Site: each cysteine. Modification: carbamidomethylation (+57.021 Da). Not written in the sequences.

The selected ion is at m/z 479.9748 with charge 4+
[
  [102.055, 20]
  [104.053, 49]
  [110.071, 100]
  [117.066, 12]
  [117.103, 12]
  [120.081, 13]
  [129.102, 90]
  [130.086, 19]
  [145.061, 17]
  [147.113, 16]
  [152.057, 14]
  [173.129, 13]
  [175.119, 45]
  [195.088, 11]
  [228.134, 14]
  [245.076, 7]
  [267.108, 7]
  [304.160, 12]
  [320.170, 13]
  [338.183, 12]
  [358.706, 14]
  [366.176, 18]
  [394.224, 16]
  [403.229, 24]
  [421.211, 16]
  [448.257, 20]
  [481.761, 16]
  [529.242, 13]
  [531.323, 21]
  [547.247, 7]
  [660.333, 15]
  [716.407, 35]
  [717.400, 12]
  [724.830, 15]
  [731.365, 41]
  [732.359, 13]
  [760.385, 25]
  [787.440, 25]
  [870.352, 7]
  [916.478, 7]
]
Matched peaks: 175.119 is y1, 304.160 is y2, 403.229 is y3, 531.323 is y4, 716.407 is y6, 358.706 is y6++, 787.440 is y7, 394.224 is y7++, 916.478 is y8, 724.830 is y14++, 529.242 is y15+++, 117.066 is SG-CO internal, 145.061 is SG internal, 195.088 is HG internal, 245.076 is DE internal, 320.170 is SLH-H2O internal, 338.183 is SLH internal, 102.055 is immonium E, 104.053 is immonium M, 110.071 is immonium H
Proposed sequence: MSLHGESGSDEAGQKVER
Certainty: near certain, 99%
Modified residues: none
Chemical formula: C76H125N25O31S
Precursor error: +0.4 ppm
Matched intensity: 55%
Taxon: Neurospora crassa
Precursor neutral mass: 1915.870 Da
Cleavage: one end was not made by the enzyme

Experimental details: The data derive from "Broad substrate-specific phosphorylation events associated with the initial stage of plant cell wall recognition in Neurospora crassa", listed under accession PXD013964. The specimen is from Neurospora crassa. Recorded for this sample: strain: FGSC 2489; genotype: wild type; medium: Vogel's salts, pre-grown on 2% sucrose; treatment: glucomannodextrins; dose: 2 mM; time: 2 minute. The digest was prepared with trypsin. The spectra were recorded on Q Exactive.